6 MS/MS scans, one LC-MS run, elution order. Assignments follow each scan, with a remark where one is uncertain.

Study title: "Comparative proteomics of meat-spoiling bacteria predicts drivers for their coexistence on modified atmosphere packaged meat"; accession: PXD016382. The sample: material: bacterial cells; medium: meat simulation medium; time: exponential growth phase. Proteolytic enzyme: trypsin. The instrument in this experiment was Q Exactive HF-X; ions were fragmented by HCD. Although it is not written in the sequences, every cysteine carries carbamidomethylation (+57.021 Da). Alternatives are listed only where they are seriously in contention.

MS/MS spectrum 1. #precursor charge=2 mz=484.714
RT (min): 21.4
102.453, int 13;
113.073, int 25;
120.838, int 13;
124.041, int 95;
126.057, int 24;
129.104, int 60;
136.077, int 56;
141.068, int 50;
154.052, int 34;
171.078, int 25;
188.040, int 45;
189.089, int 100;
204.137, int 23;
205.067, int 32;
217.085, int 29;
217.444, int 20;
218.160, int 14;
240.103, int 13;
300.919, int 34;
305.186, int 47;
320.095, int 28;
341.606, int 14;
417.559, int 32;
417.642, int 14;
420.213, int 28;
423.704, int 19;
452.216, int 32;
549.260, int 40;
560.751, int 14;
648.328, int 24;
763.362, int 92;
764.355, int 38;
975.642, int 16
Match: GM(+15.99)DVEDTGK at M+1
Estimated confidence: 0.99
Monoisotopic mass: 966.3964 Da
Protein match: ATP synthase subunit beta (atpD, A0AAW9JY46)
Protein positions: 77-85
Ions assigned:
| m/z | ion |
|---|---|
| 204.137 | y2 |
| 305.186 | y3 |
| 420.213 | y4 |
| 549.260 | y5 |
| 648.328 | y6 |
| 763.362 | y7 |
| 205.067 | b2 |
| 320.095 | b3 |
| 129.104 | y1-H2O |
| 141.068 | b2-CH4SO |
| 452.216 | precursor-CH4SO^2+ |

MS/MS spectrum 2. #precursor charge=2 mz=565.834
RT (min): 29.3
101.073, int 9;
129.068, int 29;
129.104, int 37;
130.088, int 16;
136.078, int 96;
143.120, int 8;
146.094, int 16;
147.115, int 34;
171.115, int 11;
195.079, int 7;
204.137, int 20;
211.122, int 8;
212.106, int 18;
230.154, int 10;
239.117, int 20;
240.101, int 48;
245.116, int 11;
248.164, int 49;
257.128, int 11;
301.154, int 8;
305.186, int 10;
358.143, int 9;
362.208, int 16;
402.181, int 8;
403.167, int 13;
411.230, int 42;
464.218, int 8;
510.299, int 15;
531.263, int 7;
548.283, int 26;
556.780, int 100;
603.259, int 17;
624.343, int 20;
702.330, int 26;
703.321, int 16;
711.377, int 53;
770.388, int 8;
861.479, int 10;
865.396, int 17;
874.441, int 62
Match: no peptide assigned

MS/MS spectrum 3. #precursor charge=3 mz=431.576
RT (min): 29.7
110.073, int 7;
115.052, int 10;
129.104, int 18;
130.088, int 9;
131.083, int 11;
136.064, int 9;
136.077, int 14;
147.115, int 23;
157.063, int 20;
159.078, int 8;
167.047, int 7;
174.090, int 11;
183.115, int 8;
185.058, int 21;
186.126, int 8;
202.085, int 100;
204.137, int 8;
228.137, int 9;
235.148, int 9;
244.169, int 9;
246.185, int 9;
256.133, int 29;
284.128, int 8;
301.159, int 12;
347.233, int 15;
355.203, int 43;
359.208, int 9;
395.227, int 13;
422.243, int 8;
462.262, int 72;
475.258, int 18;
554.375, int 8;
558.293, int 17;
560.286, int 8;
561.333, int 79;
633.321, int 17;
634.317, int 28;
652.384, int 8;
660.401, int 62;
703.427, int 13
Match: KVM(+15.99)TELVSGSPK at M+1
Estimated confidence: 0.35
Also possible: anything else, probability 0.65
Ions assigned:
| m/z | ion |
|---|---|
| 147.115 | y1 |
| 244.169 | y2 |
| 475.258 | y5 |
| 130.088 | y1-NH3 |

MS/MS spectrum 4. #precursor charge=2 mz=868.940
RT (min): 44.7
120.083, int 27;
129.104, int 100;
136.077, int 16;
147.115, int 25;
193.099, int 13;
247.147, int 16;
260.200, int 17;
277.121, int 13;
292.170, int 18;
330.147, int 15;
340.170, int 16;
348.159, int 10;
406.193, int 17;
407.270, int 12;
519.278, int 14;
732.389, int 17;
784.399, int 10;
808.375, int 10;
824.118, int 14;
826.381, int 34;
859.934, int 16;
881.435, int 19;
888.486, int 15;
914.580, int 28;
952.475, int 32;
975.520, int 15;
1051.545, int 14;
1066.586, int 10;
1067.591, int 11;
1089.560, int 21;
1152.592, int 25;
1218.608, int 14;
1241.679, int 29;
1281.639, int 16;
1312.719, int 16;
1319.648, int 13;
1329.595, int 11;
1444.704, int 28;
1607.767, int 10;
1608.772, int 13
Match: KYYETVASEEEFLK at M+1
Estimated confidence: 0.99
Monoisotopic mass: 1734.8352 Da
Protein match: NUDIX domain-containing protein (RAK27_01450, A0AAW9JYP2)
Protein positions: 11-24
Ions assigned:
| m/z | ion |
|---|---|
| 147.115 | y1 |
| 260.200 | y2 |
| 407.270 | y3 |
| 881.435 | y7 |
| 952.475 | y8 |
| 1051.545 | y9 |
| 1152.592 | y10 |
| 1281.639 | y11 |
| 1444.704 | y12 |
| 1607.767 | y13 |
| 292.170 | b2 |
| 784.399 | b6 |
| 1329.595 | b11 |
| 129.104 | y1-H2O |
| 120.083 | Imm-F |
| 136.077 | Imm-Y |
| 1608.772 | y13 iso1 |

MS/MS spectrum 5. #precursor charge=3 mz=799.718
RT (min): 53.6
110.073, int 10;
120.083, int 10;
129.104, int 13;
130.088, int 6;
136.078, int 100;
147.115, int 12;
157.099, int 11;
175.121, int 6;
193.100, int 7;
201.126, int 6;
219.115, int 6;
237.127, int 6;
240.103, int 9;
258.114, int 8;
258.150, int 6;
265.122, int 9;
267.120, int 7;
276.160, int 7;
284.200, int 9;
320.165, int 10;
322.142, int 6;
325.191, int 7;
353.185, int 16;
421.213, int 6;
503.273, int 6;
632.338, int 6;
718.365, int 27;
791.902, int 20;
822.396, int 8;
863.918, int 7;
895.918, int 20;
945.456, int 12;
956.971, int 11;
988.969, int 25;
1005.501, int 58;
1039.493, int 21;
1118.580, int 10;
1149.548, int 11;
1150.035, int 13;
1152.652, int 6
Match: VGYTSVM(+15.99)FD(-18.01)GSHLPFEENLEK
Estimated confidence: 0.55
Also possible: VGYTSVM(+15.99)FDGS(-18.01)HLPFEENLEK, probability 0.30; anything else, probability 0.15
Ions assigned for the first candidate:
| m/z | ion |
|---|---|
| 147.115 | y1 |
| 276.160 | y2 |
| 632.338 | y5 |
| 1005.501 | y8 |
| 1118.580 | y9 |
| 822.396 | y14^2+ |
| 895.918 | y15^2+ |
| 945.456 | y16^2+ |
| 988.969 | y17^2+ |
| 1039.493 | y18^2+ |
| 157.099 | b2 |
| 320.165 | b3 |
| 421.213 | b4 |
| 130.088 | y1-NH3 |
| 258.150 | y2-H2O |
| 863.918 | y15-CH4SO^2+ |
| 956.971 | y17-CH4SO^2+ |
| 129.104 | a2 |
| 237.127 | YT-CO internal |
| 265.122 | YT internal |
| 322.142 | GYT internal |
| 110.073 | Imm-H |
| 120.083 | Imm-F |
| 136.078 | Imm-Y |

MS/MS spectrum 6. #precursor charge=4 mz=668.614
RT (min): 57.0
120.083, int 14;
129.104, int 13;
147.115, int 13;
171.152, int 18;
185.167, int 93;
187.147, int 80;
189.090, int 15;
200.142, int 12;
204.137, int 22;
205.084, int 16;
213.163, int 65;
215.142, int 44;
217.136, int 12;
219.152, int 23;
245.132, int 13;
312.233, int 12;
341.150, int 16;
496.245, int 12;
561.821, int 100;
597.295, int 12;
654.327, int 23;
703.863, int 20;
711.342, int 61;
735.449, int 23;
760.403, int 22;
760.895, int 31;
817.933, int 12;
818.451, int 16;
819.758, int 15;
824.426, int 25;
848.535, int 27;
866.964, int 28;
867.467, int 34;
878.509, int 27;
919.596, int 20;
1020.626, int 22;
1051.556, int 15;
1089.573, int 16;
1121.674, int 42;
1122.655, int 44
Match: VLVVSDNHGDRDVLVDLINTYEGK at M+1
Estimated confidence: 0.99
Monoisotopic mass: 2669.3661 Da
Protein match: Phosphoesterase (RAK27_06850, A0AAW9JRY5)
Protein positions: 3-26
Ions assigned:
| m/z | ion |
|---|---|
| 147.115 | y1 |
| 204.137 | y2 |
| 496.245 | y4 |
| 597.295 | y5 |
| 711.342 | y6 |
| 824.426 | y7 |
| 213.163 | b2 |
| 312.233 | b3 |
| 654.327 | b12^2+ |
| 703.863 | b13^2+ |
| 760.403 | b14^2+ |
| 129.104 | y1-H2O |
| 185.167 | a2 |